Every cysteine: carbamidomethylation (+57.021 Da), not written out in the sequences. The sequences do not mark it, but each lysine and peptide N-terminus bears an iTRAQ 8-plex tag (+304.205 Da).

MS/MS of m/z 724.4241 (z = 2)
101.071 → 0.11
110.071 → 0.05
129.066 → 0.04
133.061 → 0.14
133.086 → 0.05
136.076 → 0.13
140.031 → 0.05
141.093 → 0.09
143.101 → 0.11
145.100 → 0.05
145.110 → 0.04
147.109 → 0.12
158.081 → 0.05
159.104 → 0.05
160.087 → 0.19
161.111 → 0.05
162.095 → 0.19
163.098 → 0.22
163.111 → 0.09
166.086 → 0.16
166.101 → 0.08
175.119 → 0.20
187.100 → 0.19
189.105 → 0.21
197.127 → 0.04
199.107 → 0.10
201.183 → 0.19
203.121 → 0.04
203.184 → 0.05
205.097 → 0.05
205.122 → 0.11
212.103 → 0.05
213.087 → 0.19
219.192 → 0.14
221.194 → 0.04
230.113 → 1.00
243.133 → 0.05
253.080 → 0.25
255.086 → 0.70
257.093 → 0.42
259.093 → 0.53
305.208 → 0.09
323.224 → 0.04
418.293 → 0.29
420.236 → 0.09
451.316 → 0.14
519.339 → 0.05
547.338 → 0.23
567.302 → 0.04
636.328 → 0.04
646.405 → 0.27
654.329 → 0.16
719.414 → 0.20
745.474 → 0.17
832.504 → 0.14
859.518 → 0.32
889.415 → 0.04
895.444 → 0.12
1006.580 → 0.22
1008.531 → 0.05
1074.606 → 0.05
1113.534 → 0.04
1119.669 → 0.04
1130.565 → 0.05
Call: IEVVNFLVPN (prob. 99%)
Chemical formula: C61[13C]7H110N15[15N]O18; Source protein: Erlin-2 (ERLIN2, O94905); Taxon: Homo sapiens; Peptide ends: one end was not made by the enzyme
Annotation: 133.061 = y1; 212.103 = y2-H2O; 213.087 = y2-NH3; 230.113 = y2; 418.293 = b1; 519.339 = a2; 547.338 = b2; 646.405 = b3; 745.474 = b4; 859.518 = b5; 1006.580 = b6; 1119.669 = b7

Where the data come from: The sample was taken from Homo sapiens. Sample conditions: material: uterosacral ligament connective tissue. Cleavage enzyme: trypsin. Instrument | Q Exactive.